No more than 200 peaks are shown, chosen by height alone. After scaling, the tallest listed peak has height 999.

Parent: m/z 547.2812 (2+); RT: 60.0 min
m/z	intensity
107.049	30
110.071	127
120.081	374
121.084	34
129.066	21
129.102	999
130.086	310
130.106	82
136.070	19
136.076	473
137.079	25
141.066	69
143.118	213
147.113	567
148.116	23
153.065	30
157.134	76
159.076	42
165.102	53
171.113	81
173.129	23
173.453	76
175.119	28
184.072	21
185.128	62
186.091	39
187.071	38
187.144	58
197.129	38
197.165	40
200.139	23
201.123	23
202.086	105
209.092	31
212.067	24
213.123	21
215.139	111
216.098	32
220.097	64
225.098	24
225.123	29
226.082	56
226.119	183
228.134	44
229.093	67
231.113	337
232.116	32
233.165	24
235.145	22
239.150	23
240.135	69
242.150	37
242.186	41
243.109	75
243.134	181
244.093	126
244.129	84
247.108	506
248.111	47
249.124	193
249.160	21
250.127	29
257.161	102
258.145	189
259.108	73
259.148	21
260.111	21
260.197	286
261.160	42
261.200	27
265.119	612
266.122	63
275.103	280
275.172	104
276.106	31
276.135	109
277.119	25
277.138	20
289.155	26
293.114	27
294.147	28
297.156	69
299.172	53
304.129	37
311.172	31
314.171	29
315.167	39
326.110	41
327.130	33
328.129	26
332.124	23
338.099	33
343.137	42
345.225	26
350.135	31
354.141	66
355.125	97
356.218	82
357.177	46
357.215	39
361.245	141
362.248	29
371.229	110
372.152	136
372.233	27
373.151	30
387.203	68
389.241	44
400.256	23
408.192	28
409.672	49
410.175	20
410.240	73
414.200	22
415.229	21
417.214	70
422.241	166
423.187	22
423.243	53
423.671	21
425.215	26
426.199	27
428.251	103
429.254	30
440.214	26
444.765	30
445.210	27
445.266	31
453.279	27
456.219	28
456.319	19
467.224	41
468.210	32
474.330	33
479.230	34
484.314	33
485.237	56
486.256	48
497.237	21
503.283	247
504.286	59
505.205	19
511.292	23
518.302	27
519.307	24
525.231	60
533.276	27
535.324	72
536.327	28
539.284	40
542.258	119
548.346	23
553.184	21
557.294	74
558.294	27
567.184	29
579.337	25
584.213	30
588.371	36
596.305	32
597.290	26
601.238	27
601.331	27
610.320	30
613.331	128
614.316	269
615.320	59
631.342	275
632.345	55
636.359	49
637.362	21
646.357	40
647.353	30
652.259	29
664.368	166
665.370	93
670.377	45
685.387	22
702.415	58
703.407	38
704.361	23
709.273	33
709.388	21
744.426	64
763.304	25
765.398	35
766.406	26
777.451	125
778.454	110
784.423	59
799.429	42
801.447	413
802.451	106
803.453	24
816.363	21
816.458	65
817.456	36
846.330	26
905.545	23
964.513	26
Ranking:
#1 EYGLQNEIK: confident, 99%
Modifications: none
Formula: C48H76N12O17
Mass error: +2.5 ppm
Bonds covered: 8 of 8
Protein: Serine-type D-Ala-D-Ala carboxypeptidase (dac, D5RE18)
Position in protein: 284-292
Precursor neutral mass: 1092.548 Da
Order taken from the database: none
Ions assigned: 129.10 y1-H2O | 130.09 y1-NH3 | 130.11 y1-H2O iso1 | 136.08 imm(Y) | 137.08 imm(Y) iso1 | 147.11 y1 | 148.12 y1 iso1 | 242.19 y2-H2O | 260.20 y2 | 261.20 y2 iso1 | 265.12 a2 | 266.12 a2 iso1 | 275.10 b2-H2O | 276.11 b2-H2O iso1 | 293.11 b2 | 299.17 int(GLQ) | 332.12 b3-H2O | 350.14 b3 | 354.14 int(QNE-H2O) | 357.18 int(NEI) | 371.23 y3-H2O | 372.15 int(QNE) | 372.23 y3-H2O iso1 | 389.24 y3 | 445.21 b4-H2O | 485.24 int(LQNE) | 486.26 y4-NH3 | 503.28 y4 | 504.29 y4 iso1 | 613.33 y5-H2O | 614.32 y5-NH3 | 615.32 y5-NH3 iso1 | 631.34 y5 | 632.35 y5 iso1 | 744.43 y6 | 784.42 y7-NH3 | 801.45 y7 | 802.45 y7 iso1 | 803.45 y7 iso2 | 964.51 y8
Likely co-fragmented peptide: ADKIEIFQK [z=2] - 187.07 b2 | 275.17 y2 | 315.17 b3 | 422.24 y3 | 428.25 b4 | 535.32 y4 | 557.29 b5 | 664.37 y5 | 670.38 b6 | 777.45 y6 | 905.55 y7

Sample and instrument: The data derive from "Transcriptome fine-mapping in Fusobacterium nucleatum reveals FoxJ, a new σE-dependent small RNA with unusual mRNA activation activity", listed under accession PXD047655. The sample was prepared from Fusobacterium nucleatum subsp. nucleatum ATCC 23726. The sample: strain: ATCC 23726; material: cells; genome: NZ_CP028109.1. Digested with trypsin. Mass spectrometer Orbitrap Fusion, fragmentation HCD.